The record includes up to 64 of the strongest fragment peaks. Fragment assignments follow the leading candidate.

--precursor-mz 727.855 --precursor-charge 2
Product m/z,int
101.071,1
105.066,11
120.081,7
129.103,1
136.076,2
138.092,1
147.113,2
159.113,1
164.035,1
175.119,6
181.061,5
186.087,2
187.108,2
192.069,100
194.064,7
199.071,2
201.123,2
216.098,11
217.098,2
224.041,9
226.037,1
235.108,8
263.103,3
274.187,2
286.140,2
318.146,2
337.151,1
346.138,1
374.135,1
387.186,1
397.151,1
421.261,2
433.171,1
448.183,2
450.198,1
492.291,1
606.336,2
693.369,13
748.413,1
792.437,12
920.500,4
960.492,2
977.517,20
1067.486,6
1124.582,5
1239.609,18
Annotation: y(1) at 175.119 | y(2) at 274.187 | y(3) at 421.261 | y(4) at 492.291 | y(5) at 606.336 | y(6) at 693.369 | y(7) at 792.437 | y(8) at 920.500 | y(9) at 977.517 | y(10) at 1124.582 | y(11) at 1239.609 | b(2) at 216.098 | y(9)-NH3 at 960.492 | b(2)-NH3 at 199.071 | internal QN(deam)FG at 448.183 | imm. Q at 101.071 | imm. F at 120.081
Ranked matches:
#1 SQN(deam)FGQVSNAFVR (prob. 99%)
Modifications: deamidation on N3 | Formula: C63H95N19O21 | Calculated mass: 1453.6950 Da | Share of listed intensity explained: 38% | Bonds covered: 11 of 12 | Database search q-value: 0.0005

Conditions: The analysed material came from Bacillus subtilis subsp. subtilis str. 168. Experimental condition: strain: 168. The digesting enzyme was trypsin. Tandem mass spectra were obtained on Q Exactive.